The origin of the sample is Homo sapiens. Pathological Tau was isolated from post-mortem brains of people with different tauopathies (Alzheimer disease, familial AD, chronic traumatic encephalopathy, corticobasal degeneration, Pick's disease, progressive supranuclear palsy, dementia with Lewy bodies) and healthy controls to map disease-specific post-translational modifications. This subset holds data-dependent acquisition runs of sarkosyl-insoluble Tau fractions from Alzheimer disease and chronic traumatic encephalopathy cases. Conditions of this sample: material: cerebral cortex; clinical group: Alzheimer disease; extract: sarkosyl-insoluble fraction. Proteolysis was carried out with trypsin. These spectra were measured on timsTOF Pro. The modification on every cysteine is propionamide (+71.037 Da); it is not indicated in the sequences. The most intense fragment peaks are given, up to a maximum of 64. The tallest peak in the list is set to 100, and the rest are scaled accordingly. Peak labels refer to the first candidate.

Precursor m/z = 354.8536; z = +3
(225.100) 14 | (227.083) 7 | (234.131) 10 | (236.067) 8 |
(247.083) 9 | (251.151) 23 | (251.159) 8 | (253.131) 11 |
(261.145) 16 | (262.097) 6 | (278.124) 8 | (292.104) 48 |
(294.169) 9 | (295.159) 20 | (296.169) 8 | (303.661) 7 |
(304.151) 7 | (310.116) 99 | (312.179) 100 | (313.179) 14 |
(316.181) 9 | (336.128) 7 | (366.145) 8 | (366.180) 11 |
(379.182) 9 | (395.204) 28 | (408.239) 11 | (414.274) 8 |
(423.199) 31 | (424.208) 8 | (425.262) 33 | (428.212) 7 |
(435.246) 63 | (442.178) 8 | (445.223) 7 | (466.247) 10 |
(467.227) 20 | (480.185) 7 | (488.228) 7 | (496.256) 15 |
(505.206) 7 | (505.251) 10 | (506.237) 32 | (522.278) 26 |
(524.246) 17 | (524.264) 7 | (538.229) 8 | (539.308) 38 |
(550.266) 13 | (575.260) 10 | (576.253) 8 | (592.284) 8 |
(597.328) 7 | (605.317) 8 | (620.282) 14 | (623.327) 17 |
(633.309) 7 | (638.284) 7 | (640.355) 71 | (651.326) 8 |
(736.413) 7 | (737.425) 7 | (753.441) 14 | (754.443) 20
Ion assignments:
312.179 → y2 +HR
425.262 → y3 +L
539.308 → y4 +N
640.355 → y5 +T
753.441 → y6 +L
310.116 → b3 +GDH
423.199 → b4 +L
524.246 → b5 +T
294.169 → y2-H2O
408.239 → y3-NH3
522.278 → y4-NH3
623.327 → y5-NH3
736.413 → y6-NH3
292.104 → b3-H2O
506.237 → b5-H2O
620.282 → b6-H2O
395.204 → a4
496.256 → a5
251.151 → internal-HL
366.180 → internal-DHL
467.227 → internal-DHLT
Top hit: GDHLTNLHR (99%)
Modified residues: none | Calculated mass: 1061.5366 Da | Precursor mass error: +2.2 ppm | Intensity explained: 60% | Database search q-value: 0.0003 | Source protein: Ferritin light chain (FTL, P02792) | Location: 146-154 | Neutral mass: 1061.539 Da | Termini: one end was not made by the enzyme | Residues the ladder does not order: G1-H3, H8-R9